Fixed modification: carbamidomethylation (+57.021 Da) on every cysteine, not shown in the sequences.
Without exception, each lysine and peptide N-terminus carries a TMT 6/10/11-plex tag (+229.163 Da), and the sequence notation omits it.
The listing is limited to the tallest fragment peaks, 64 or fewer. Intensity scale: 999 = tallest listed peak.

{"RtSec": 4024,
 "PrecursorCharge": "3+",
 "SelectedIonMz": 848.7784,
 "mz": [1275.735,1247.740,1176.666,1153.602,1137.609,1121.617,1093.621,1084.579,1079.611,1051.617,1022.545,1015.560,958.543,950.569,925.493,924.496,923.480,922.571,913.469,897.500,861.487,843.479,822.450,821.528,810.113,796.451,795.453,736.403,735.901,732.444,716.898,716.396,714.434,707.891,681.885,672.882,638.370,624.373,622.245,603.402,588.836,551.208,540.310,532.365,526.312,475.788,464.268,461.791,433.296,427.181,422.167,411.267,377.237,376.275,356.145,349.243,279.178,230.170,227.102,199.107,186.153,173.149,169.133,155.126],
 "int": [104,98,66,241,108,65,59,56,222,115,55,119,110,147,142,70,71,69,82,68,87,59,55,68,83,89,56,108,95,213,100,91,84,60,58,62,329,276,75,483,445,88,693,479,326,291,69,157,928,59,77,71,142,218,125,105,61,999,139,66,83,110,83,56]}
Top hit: FSKEEPVSS(+79.97)GPEEAVGK (favoured); or FSKEEPVS(+79.97)SGPEEAVGK (outside chance)
Protein's organism: Homo sapiens
Observed mass: 2543.313 Da
Ions assigned, taking the likeliest candidate:
- y1, 376.275
- y2, 433.296
- y3, 532.365
- y4, 603.402
- y5, 732.444
- y6, 861.487
- y7, 958.543
- y8, 1015.560
- b1, 377.237
- b2, 464.268
- b3, 821.528
- b3(2+), 411.267
- b4, 950.569
- b4(2+), 475.788
- b5, 1079.611
- b5(2+), 540.310
- b6, 1176.666
- b6(2+), 588.836
- b7, 1275.735
- b7(2+), 638.370
- b8(2+), 681.885
- y5-18, 714.434
- y6-18, 843.479
- y9-98, 1084.579
- b8-18(2+), 672.882
- b9-98(2+), 716.396
- a1, 349.243
- a4, 922.571
- a5, 1051.617
- a7, 1247.740
- int(EP-28), 199.107
- int(EP), 227.102
- int(EEP), 356.145
- int(PEEA), 427.181
- tag ion, 230.170
- b9-98(2+)+i, 716.898

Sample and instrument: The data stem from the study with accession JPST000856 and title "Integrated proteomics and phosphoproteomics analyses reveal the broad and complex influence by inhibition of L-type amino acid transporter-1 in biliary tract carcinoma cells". Species: Homo sapiens. The proteins were cleaved with trypsin. Recorded on Q Exactive.